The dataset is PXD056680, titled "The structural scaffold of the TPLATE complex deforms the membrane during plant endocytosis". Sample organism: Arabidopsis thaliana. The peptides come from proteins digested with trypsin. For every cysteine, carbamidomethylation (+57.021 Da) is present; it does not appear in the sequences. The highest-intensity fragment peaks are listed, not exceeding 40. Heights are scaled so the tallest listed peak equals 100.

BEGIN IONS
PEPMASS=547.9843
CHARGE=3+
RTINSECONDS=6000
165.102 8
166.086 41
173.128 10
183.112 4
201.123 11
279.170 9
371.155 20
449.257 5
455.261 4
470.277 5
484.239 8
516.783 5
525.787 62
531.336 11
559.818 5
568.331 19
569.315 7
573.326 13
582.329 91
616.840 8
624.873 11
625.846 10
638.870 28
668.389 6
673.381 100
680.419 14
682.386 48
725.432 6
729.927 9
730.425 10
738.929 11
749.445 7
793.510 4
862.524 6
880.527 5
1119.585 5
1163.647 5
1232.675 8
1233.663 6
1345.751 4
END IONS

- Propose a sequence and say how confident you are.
  RGQKPLPGTDIISLF
Match confidence: 0.99
Alternative assignments: -

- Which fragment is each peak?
  166.086	y1
173.128	internal-IS-CO
183.112	internal-IS-H2O
201.123	internal-IS
279.170	y2
371.155	internal-PGTD
470.277	b4
484.239	internal-PGTDI
516.783	b10-H2O++
525.787	b10++
573.326	b11-H2O++
582.329	b11++
638.870	b12++
673.381	b13-H2O++
680.419	b6
682.386	b13++
729.927	b14-H2O++
730.425	b14-H2O++ isotope
738.929	b14++
1163.647	b11
1345.751	b13-H2O

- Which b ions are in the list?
  b4, b6, b10, b11, b12, b13 and b14.